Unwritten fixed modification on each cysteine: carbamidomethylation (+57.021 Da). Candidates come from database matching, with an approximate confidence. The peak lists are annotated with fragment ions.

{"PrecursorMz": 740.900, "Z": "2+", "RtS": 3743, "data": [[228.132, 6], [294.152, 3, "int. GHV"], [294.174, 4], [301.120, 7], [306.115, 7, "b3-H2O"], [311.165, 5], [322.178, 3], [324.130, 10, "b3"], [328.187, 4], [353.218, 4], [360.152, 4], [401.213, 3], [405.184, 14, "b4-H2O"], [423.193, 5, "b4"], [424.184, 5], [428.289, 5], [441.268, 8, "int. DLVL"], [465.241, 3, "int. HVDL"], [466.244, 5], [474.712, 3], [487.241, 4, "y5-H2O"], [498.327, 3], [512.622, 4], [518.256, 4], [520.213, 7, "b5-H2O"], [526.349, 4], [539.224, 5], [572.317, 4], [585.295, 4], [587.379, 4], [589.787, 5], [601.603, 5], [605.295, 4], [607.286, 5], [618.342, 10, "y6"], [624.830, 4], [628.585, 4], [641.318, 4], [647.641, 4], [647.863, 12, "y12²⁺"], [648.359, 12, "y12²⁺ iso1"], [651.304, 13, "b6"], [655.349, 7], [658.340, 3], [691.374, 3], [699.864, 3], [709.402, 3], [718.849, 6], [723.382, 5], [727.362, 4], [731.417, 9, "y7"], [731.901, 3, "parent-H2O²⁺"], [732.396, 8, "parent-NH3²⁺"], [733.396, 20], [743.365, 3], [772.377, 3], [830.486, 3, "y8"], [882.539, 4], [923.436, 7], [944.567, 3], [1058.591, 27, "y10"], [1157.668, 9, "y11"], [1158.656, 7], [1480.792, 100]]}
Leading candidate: EGHVDLVLLVDGSK
Confidence: 90%
Elemental formula: C65H109N17O22; Intensity explained: 35%; Organism: Bos taurus; Neutral mass: 1479.785 Da; Order not fixed by the main ion series: E1-G2, D5-L6, L9-K14

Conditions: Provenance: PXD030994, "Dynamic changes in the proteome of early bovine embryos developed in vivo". The biological material was derived from Bos taurus. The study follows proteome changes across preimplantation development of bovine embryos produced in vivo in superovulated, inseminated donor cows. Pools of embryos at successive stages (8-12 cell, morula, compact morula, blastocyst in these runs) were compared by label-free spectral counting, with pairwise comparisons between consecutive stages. Embryo pools lysed, reduced, alkylated and Trypsin/LysC digested with PreOmics iST kit; one embryo-equivalent (~300 ng) on Aurora C18 nanoLC column, 120 min gradient, timsTOF Pro DDA-PASEF; spectral counting quantification. The proteins had been digested by trypsin. Instrument of acquisition: timsTOF Pro.